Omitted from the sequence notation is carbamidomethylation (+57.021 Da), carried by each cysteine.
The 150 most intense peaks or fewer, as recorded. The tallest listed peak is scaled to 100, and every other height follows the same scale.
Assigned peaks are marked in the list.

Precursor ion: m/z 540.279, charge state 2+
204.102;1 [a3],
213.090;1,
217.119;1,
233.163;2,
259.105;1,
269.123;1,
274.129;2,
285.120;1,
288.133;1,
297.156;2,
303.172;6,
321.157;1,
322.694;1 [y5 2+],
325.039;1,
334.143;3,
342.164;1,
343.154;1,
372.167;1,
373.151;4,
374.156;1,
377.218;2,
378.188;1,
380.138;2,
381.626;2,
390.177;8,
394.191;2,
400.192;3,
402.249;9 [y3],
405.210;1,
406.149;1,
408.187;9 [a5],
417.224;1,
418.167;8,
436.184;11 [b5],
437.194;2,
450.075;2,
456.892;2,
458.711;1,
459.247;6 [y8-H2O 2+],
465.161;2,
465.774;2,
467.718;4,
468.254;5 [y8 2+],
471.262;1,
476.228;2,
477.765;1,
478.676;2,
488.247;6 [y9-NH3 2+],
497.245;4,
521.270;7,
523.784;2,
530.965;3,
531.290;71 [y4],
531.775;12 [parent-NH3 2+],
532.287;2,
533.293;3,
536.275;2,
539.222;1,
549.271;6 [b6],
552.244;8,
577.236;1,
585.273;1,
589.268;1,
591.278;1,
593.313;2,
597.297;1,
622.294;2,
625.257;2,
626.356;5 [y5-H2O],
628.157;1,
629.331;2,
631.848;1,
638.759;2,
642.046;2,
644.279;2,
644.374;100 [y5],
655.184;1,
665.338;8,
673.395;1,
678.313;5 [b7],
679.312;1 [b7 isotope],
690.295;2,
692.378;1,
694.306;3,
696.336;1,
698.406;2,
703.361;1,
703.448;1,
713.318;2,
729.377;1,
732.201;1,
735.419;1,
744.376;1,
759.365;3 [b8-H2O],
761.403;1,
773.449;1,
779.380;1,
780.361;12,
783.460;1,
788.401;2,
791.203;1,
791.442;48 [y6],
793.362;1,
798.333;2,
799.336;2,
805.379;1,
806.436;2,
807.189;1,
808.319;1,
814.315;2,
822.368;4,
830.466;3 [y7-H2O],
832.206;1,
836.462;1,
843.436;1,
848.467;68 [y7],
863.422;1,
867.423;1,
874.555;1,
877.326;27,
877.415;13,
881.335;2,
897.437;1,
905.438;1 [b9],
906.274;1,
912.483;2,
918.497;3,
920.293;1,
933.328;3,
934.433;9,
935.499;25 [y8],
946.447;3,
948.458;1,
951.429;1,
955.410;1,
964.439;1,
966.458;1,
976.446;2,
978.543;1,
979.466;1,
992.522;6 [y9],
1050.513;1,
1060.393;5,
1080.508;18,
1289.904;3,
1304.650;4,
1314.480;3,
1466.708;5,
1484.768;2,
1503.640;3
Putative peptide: SGSGFIEVQR, confident, 99%
PTMs: none
Formula: C46H74N14O16
Calculated monoisotopic mass: 1078.5407 Da
Bonds covered: 8 of 9
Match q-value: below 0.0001
Protein: Prohibitin (AM587_10017771, W2L9X5)
Species: Phytophthora nicotianae

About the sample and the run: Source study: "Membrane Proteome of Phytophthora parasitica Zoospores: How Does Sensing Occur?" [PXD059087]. The material is from Phytophthora nicotianae. Conditions of this sample: material: zoospore flagella membrane fraction; time: zoospore stage; medium: V8 liquid medium, then 2% water agar for 7 days, zoospores released in water; extract: membrane-enriched (Mem-PER), SDS-PAGE gel band in-gel tryptic digest. enzyme=trypsin. MS/MS acquired on timsTOF Pro.